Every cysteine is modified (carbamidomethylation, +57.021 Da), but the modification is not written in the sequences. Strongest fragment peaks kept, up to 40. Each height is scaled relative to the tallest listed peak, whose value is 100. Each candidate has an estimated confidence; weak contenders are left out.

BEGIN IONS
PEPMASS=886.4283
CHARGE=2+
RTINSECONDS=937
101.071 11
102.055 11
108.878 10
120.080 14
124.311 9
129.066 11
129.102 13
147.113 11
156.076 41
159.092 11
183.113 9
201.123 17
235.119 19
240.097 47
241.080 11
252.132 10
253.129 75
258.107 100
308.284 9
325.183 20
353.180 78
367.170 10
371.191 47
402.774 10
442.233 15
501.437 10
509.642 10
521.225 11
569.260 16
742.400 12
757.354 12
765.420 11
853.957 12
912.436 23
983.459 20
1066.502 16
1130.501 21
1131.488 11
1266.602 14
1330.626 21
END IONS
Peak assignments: 156.076: y_1 +H, 253.129: y_2 +P, 367.170: y_3 +N, 569.260: y_5 +TT, 912.436: y_8 +TLE, 1130.501: y_10 +M[+15.9949]A, 1330.626: y_12 +SL, 258.107: b_2 +EQ, 371.191: b_3 +L, 442.233: b_4 +A, 235.119: y_2-H2O, 240.097: b_2-H2O, 241.080: b_2-NH3, 353.180: b_3-H2O, 102.055: a_1, 183.113: int(SL-H2O), 201.123: int(SL), 101.071: immonium Q
Plausible peptides:
#1 EQLASLM[+15.9949]ATLETTNPH (confidence 0.99)
Elemental formula: C74H122N20O28S | Precursor error: -2.1 ppm | Intensity explained: 68% | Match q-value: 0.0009 | Protein match: Myosin-2 heavy chain (mhcA, P08799) | Protein positions: 636-651 | Taxon: Dictyostelium discoideum | Measured neutral mass: 1770.842 Da | Termini: one end was not made by the enzyme

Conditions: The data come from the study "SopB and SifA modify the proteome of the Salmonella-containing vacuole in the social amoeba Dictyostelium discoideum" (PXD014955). Species in the dataset: Dictyostelium discoideum and Salmonella enterica subsp. enterica serovar Typhimurium str. 14028S. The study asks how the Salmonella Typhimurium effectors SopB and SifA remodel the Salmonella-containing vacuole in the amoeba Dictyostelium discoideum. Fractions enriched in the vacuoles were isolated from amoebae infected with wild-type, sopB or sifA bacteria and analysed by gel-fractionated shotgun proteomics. Sample conditions: fraction: gel slice 2. Proteins were digested with trypsin. Instrument: Q Exactive, HCD.